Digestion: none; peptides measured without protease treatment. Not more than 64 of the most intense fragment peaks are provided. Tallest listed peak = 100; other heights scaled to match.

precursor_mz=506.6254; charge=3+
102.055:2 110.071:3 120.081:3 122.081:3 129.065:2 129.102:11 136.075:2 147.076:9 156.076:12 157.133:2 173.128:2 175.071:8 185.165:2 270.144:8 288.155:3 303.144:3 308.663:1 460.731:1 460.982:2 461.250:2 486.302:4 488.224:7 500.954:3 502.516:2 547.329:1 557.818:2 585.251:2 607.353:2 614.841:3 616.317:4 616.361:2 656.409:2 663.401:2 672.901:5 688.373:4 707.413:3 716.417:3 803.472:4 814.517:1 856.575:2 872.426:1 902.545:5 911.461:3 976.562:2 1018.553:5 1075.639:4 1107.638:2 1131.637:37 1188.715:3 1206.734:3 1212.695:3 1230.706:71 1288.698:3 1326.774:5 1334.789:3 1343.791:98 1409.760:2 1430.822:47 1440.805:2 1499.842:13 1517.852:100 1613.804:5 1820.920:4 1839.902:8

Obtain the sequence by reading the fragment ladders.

Since the precursor at m/z 506.6254 has charge 3+, its neutral mass is 1516.854 Da.

For the y series, read from the C-terminus and start from water plus a proton (19.018):
y1 156.076: +137.058 = H
y2 303.144: +147.068 = F
y4 488.224: +185.080 = a gap (could be A + N, or G + Q, in either order)
y5 616.317: +128.093 = K
y? 1018.553: +402.236 = an unassigned stretch
y? 1131.637: +113.084 = L/I
y? 1230.706: +99.069 = V
y? 1343.791: +113.085 = L/I
y? 1430.822: +87.031 = S
Whole peptide (MH+) minus the last y ion: 87.04 = S

b series, read from the N-terminus, beginning at a proton (1.007):
b2 175.071: +174.064 = a gap (could be A + C, or S + S, in either order)
b3 288.155: +113.084 = L/I
b? 656.409: +368.254 = an unassigned stretch
b? 803.472: +147.063 = F
b? 902.545: +99.073 = V

Between the cleavages of b 656.409 and y 1018.553, by the precursor mass: 156.09 = R

From these steps alone: SSLVLRFVK<gap 185.080>FH. L is written for L/I.

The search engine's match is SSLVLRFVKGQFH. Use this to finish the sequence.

The gap of 185.080 is GQ, calculated 185.080.
Total: 1516.851 Da calculated, 1516.854 Da from the precursor.

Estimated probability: 0.99
Peak assignments:
y1: 156.076
y2: 303.144
y4: 488.224
y5: 616.317
y5^2: 308.663
y8: 1018.553
y9: 1131.637
y10: 1230.706
y11: 1343.791
y12: 1430.822
b2: 175.071
b3: 288.155
b6: 656.409
b7: 803.472
b8: 902.545
y11-17: 1326.774
b3-18: 270.144
a2: 147.076
prec: 1517.852
internal-KGQF: 461.250
Imm-H: 110.071
Imm-F: 120.081